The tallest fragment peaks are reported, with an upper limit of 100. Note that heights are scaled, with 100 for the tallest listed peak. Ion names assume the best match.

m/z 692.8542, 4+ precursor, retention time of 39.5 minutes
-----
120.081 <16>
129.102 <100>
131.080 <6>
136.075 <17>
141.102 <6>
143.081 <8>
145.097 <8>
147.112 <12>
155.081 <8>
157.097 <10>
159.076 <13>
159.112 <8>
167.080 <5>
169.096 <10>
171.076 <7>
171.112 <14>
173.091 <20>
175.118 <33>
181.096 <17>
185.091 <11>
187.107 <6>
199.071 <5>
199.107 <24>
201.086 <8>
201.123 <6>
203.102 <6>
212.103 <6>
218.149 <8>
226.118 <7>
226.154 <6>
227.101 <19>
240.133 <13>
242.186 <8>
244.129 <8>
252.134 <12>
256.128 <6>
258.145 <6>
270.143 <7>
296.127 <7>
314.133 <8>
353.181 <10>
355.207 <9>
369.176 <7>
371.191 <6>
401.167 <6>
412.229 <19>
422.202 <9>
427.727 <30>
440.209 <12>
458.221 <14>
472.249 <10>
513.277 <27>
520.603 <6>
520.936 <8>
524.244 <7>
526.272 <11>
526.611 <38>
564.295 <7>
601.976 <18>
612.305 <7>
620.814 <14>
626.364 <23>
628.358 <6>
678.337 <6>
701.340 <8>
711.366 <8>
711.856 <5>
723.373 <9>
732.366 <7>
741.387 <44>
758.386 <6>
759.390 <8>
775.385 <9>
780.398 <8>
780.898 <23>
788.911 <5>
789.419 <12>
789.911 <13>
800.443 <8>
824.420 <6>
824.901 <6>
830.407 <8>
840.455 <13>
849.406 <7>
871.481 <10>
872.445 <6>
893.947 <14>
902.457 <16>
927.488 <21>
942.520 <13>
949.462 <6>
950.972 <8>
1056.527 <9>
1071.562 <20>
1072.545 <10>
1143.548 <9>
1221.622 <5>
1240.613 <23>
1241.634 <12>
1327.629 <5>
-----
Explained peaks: y1 +K at 147.112; y2 +A at 218.149; y3 +H at 355.207; y4 +G at 412.229; y5 +T at 513.277; y6 +L at 626.364; y7 +D at 741.387; y8 +V at 840.455; y9 +S at 927.488; y10 +E at 1056.527; y11 +S at 1143.548; y12 +P at 1240.613; y12++ at 620.814; y13 +S at 1327.629; y17++ at 849.406; y19++ +AE at 949.462; b2 +LK at 242.186; b5 +EKE at 628.358; b7 +TA at 800.443; b8 +A at 871.481; b9 +A at 942.520; b10 +E at 1071.562; y1-H2O at 129.102; y2-NH3 at 201.123; y7-H2O at 723.373; b8-NH3++ at 427.727; int TAA-H2O at 226.118; int TAA at 244.129; int PTA-H2O at 252.134; int PTA at 270.143; int PSE at 314.133; int AAEP at 369.176; int PTAT at 371.191; int SPSE at 401.167; int PTATS at 458.221
Candidate peptides:
#1 LKEKETAAAEPTATSPSESVDLTGHAK (99%)
Error: +0.0 ppm
Share of listed intensity explained: 44%
Backbone bonds with an ion: 19 of 26
Order not shown by the fragments: L1-K2, E3-E5, T6-A7, P11-T14

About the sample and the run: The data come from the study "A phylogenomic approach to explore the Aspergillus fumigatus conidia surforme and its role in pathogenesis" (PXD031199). The sample: material: conidial surface peptides (trypsin shaving); medium: potato dextrose agar. The proteins had been digested by trypsin. Analysis was carried out on Q Exactive HF.